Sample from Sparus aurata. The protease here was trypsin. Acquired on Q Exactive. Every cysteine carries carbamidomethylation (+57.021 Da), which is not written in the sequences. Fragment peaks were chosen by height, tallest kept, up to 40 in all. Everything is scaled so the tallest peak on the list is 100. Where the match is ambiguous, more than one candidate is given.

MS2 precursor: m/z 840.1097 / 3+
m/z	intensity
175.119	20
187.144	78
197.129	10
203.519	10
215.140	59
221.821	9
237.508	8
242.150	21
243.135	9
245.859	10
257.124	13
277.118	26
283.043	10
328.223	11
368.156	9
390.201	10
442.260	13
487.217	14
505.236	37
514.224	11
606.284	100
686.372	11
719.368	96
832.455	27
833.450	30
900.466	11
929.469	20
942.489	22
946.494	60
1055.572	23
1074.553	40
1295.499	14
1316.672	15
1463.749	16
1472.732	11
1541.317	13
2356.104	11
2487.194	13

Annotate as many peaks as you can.
175.12 = y1 | 505.24 = y4 | 606.28 = y5 | 719.37 = y6 | 832.46 = y7 | 946.49 = y8 | 1074.55 = y9 | 1316.67 = y11 | 1463.75 = y12 | 215.14 = b2 | 328.22 = b3 | 686.37 = b6 | 942.49 = b8 | 1055.57 = b9 | 929.47 = y8-NH3 | 197.13 = b2-H2O | 187.14 = a2 | 242.15 = internal QI | 243.14 = internal EL | 257.12 = internal QQ | 277.12 = internal FE | 390.20 = internal IFE | 487.22 = internal TQEQ | 514.22 = internal QEQQ

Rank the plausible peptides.
TIITQEQQIFELQNLITSNER
Reliability: 0.99

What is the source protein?
Fibrinogen gamma chain (FGG, A0A671YIN0), residues 121 to 141.

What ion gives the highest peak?
m/z 606.284 is identified as y5, representing the last 5 residues (TSNER), charge 1+.